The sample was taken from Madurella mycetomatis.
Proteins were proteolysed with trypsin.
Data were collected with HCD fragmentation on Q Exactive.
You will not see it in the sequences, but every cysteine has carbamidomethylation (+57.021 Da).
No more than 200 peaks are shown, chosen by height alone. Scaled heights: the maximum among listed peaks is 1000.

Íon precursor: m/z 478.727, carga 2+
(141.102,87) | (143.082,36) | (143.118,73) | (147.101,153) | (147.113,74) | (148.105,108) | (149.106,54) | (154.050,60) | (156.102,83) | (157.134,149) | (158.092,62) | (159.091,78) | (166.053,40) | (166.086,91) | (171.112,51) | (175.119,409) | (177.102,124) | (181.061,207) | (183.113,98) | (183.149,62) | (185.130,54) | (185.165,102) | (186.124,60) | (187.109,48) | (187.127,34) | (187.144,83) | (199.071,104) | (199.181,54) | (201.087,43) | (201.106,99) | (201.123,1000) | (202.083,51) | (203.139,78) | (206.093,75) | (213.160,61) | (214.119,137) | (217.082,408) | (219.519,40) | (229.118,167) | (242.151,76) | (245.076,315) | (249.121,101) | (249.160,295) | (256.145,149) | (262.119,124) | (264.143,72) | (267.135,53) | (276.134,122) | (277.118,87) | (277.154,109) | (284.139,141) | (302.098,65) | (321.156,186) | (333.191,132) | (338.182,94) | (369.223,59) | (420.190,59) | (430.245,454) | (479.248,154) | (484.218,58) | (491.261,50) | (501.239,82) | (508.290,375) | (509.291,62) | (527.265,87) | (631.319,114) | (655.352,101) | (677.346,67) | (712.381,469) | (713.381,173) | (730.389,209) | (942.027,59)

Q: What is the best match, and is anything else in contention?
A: DEGFGLYR
Confidence: 99%

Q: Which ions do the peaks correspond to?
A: 712.381 [y6]; 175.119 [y1]; 217.082 [a2]; 508.290 [y4]; 245.076 [b2]; 321.156 [y2-NH3]; 713.381 [y6 isotope]; 262.119 [int. GFG]; 655.352 [y5]; 338.182 [y2]; 302.098 [b3]; 158.092 [y1-NH3]; 509.291 [y4 isotope]; 491.261 [y4-NH3]

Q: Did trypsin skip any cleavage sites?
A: Zero missed sites.

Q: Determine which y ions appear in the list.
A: y1, y2, y4, y5 and y6.